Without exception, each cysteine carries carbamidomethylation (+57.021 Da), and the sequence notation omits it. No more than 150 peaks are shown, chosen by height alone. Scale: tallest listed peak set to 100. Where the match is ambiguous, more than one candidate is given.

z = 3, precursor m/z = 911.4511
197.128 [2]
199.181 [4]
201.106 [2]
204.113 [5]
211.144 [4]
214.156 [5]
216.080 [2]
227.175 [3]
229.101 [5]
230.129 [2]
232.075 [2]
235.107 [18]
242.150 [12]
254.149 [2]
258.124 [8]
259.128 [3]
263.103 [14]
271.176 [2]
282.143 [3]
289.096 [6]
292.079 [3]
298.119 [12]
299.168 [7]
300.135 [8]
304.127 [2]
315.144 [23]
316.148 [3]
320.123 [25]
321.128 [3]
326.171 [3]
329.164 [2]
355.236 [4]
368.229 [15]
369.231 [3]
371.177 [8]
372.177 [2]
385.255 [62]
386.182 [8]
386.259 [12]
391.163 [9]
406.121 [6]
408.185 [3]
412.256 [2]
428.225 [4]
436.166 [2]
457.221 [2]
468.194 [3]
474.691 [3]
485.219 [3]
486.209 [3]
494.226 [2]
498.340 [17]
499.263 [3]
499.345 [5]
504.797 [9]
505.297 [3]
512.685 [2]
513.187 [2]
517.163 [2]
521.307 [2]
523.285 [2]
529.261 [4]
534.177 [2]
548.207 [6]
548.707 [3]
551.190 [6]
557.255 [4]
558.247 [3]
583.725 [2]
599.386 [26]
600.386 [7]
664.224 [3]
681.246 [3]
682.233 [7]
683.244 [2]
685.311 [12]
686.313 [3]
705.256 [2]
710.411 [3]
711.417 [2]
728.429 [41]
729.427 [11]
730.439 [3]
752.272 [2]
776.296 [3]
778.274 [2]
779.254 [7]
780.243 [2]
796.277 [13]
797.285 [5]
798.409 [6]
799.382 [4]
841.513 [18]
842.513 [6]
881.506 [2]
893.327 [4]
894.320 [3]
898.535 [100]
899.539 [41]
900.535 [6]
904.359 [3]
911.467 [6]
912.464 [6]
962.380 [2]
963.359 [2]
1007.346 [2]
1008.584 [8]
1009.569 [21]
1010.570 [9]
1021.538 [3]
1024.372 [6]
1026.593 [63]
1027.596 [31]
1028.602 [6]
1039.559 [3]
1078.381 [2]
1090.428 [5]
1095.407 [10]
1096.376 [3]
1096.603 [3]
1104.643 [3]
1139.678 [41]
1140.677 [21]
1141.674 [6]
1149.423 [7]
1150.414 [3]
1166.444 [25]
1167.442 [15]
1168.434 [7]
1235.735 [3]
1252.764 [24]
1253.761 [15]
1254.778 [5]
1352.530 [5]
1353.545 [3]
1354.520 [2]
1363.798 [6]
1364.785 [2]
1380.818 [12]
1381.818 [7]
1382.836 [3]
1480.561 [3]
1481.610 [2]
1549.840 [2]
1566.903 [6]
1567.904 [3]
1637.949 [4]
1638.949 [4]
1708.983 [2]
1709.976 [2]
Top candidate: DFGACMNPMAAWQLLQGIETLPLR, confident
Modified residues: only the fixed ones
Molecular formula: C121H190N32O34S3
Precursor mass error: +1.1 ppm
Explained intensity: 84%
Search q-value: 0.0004
Organism: Cupriavidus metallidurans
Peak annotations:
mz,ion
385.255,y3
498.340,y4
599.386,y5
728.429,y6
841.513,y7
898.535,y8
1026.593,y9
1139.678,y10
1252.764,y11
1380.818,y12
1566.903,y13
1637.949,y14
1708.983,y15
263.103,b2
320.123,b3
391.163,b4
551.190,b5
682.233,b6
796.277,b7
893.327,b8
1024.372,b9
1095.407,b10
1166.444,b11
1352.530,b12
271.176,y2-NH3
368.229,y3-NH3
412.256,y7-H2O^2
881.506,y8-NH3
1008.584,y9-H2O
1009.569,y9-NH3
504.797,y9-H2O^2
1235.735,y11-NH3
1363.798,y12-NH3
664.224,b6-H2O
779.254,b7-NH3
1007.346,b9-NH3
1078.381,b10-NH3
1149.423,b11-NH3
235.107,a2
199.181,internal LL-CO
201.106,internal PM-CO
211.144,internal LP
214.156,internal QL-CO
227.175,internal LL
229.101,internal PM
230.129,internal AW-CO
232.075,internal AC
242.150,internal QL
258.124,internal AW
289.096,internal GAC
292.079,internal CM
300.135,internal PMA
315.144,internal WQ
355.236,internal QLL
371.177,internal PMAA
386.182,internal AWQ
406.121,internal CMN
436.166,internal FGAC
457.221,internal AAWQ
499.263,internal AWQL
557.255,internal PMAAW
685.311,internal PMAAWQ
259.128,internal AW 13C
316.148,internal WQ 13C
321.128,b3 13C
369.231,y3-NH3 13C
372.177,internal PMAA 13C
386.259,y3 13C
499.345,y4 13C
505.297,y9-H2O^2 13C
600.386,y5 13C
686.313,internal PMAAWQ 13C
729.427,y6 13C
797.285,b7 13C
842.513,y7 13C
899.539,y8 13C
900.535,y8 13C2
1010.570,y9-NH3 13C
1027.596,y9 13C
1028.602,y9 13C2
1140.677,y10 13C
1141.674,y10 13C2
1167.442,b11 13C
1253.761,y11 13C
1353.545,b12 13C
1381.818,y12 13C
1567.904,y13 13C
1638.949,y14 13C
1709.976,y15 13C

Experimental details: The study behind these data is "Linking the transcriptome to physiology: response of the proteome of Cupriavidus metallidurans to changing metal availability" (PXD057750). The origin of the sample is Cupriavidus metallidurans CH34. Experimental condition: medium: Tris-buffered mineral salt medium with sodium gluconate. Cleavage enzyme: trypsin. The instrument was Orbitrap Exploris 480, and the fragmentation method was HCD.